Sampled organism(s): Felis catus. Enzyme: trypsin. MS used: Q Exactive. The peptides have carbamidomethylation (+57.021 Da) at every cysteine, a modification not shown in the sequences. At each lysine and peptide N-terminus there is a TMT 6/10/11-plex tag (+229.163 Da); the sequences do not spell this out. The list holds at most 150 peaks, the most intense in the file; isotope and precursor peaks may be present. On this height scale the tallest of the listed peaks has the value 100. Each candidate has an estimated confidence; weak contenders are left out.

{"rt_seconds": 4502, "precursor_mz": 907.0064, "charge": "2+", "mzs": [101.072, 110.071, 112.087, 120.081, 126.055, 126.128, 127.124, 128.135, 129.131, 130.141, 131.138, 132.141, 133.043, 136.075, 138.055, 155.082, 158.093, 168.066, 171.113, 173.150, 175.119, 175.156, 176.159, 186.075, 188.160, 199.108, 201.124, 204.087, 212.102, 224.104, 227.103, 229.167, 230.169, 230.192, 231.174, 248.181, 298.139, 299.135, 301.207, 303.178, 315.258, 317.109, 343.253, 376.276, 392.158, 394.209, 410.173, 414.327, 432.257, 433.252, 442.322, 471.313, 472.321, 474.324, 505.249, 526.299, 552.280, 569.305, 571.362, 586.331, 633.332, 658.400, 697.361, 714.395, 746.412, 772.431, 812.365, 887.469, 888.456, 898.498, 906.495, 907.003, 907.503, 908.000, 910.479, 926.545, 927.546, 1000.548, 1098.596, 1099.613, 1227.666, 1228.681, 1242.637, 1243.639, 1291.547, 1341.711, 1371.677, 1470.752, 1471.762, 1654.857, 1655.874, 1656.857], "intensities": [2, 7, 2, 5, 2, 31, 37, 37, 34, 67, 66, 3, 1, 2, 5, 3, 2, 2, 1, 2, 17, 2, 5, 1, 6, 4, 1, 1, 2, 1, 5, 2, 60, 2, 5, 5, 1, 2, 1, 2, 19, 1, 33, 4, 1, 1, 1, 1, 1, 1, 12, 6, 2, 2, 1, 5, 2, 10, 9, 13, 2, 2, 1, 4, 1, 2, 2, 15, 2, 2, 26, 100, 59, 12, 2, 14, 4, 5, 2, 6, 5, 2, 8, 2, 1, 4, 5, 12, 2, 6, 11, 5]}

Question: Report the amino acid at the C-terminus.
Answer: It is arginine (R).

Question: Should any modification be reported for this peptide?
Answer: No, there is none to report.

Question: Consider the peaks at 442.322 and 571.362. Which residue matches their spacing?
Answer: A gap of 129.040 fits glutamate (E), residue mass 129.043.

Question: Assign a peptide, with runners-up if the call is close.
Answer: LVESGGDLVQPGGSLR
Certainty: 99%

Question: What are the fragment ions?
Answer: [(907.003, "precursor++"), (130.141, "reporter ion"), (131.138, "reporter ion"), (230.169, "whole tag"), (907.503, "precursor++ iso1"), (127.124, "reporter ion"), (128.135, "reporter ion"), (129.131, "reporter ion"), (343.253, "b(1)"), (126.128, "reporter ion"), (315.258, "a(1)"), (175.119, "y(1)"), (887.469, "b(7)"), (926.545, "y(9)"), (586.331, "y(6)"), (908.000, "precursor++ iso2"), (442.322, "b(2)"), (1470.752, "y(15)"), (569.305, "y(6)-NH3"), (571.362, "b(3)"), (1242.637, "y(13)"), (1099.613, "b(9)"), (1000.548, "b(8)"), (231.174, "whole tag iso1"), (1371.677, "y(14)"), (1227.666, "b(10)"), (927.546, "y(9) iso1"), (714.395, "y(7)"), (155.082, "int. PG"), (132.141, "reporter ion iso1"), (158.093, "y(1)-NH3"), (299.135, "int. PGGS"), (1471.762, "y(15) iso1"), (101.072, "immonium Q"), (212.102, "int. PGG"), (898.498, "precursor-NH3++"), (1243.639, "y(13) iso1"), (1098.596, "y(11)"), (658.400, "b(4)"), (772.431, "b(6)"), (112.087, "immonium R-NH3"), (697.361, "y(7)-NH3"), (432.257, "y(4)"), (317.109, "int. SGGD"), (414.327, "a(2)"), (201.124, "int. SL")]